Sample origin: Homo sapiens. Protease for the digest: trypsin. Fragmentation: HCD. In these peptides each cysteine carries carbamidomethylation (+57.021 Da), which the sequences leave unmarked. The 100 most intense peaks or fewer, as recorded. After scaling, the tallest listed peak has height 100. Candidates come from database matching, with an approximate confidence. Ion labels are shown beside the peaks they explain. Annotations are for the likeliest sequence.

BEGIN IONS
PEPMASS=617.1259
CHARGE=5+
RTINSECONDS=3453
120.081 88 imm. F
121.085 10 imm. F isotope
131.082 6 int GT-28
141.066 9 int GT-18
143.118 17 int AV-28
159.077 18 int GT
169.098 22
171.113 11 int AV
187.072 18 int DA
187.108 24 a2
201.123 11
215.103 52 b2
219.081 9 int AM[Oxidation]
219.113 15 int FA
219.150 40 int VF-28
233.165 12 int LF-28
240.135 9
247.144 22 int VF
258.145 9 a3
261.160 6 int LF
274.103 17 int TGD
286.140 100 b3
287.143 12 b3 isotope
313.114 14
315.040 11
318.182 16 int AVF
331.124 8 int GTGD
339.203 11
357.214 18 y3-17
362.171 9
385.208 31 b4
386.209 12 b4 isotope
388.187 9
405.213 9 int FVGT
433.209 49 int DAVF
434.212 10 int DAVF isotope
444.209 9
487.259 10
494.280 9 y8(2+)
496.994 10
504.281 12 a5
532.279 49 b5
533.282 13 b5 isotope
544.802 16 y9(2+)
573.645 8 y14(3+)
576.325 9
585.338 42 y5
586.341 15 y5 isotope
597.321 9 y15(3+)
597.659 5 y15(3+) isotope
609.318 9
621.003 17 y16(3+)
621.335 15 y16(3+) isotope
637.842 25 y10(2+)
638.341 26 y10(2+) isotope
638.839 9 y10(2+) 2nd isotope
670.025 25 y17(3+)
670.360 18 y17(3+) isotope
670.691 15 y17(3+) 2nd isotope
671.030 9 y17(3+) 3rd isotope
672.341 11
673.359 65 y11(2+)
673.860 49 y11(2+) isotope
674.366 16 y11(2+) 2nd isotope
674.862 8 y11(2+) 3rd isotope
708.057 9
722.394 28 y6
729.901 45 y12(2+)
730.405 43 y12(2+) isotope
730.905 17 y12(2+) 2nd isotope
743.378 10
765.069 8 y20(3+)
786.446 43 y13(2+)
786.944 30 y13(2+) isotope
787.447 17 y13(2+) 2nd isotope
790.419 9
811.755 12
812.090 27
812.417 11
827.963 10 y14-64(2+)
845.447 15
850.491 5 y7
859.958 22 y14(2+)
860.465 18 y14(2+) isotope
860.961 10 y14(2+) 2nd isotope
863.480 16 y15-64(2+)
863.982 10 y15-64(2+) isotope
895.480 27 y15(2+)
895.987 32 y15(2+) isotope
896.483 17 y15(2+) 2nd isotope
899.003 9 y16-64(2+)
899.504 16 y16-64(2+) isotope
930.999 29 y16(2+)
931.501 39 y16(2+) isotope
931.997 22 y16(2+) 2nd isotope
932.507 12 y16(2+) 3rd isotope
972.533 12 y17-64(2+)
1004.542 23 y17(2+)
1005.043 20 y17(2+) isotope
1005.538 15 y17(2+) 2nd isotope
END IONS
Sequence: VDAVFVGTGDLFAAM[Oxidation]LLAWTHKHPNNLK
Probability: 0.99
Alternative assignments: none close
Modified residues: oxidation on M15; Chemical formula: C142H217N37O38S; Theoretical neutral mass: 3080.5906 Da; Explained intensity: 87%; Backbone bonds with an ion: 18 of 27; Protein match: Pyridoxal kinase (PDXK, O00764); Position in protein: 226-253; Protein's organism: Homo sapiens